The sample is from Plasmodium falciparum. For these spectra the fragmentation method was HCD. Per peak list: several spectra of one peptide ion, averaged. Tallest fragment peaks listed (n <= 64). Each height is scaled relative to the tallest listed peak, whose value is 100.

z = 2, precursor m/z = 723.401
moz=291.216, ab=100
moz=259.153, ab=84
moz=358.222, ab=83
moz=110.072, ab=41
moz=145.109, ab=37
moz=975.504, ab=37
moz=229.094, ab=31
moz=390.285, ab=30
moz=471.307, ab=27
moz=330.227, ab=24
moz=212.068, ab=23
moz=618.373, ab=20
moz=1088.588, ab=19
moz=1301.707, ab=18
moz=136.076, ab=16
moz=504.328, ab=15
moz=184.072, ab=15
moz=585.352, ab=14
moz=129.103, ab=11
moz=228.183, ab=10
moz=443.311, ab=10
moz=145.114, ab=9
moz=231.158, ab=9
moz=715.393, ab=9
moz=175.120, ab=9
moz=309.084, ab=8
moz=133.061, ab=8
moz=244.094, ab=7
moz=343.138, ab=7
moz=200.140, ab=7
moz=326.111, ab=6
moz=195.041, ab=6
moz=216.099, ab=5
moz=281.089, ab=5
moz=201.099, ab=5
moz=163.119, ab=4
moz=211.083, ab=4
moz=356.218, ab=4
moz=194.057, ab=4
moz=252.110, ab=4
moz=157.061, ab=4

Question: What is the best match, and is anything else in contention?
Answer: [iTRAQ4plex]-NVINNENNVK[iTRAQ4plex] 99%

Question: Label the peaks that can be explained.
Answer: 145.109: intact tag, 201.099: internal-NN-CO, 216.099: internal-NE-CO, 229.094: internal-NN, 231.158: a1, 244.094: internal-NE, 259.153: b1, 291.216: y1, 330.227: a2, 358.222: b2, 390.285: y2, 443.311: a3, 471.307: b3, 504.328: y3, 585.352: b4, 618.373: y4, 975.504: y7, 1088.588: y8

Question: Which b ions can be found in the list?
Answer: b1, b2, b3 and b4.

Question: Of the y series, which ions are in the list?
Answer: y1, y2, y3, y4, y7 and y8.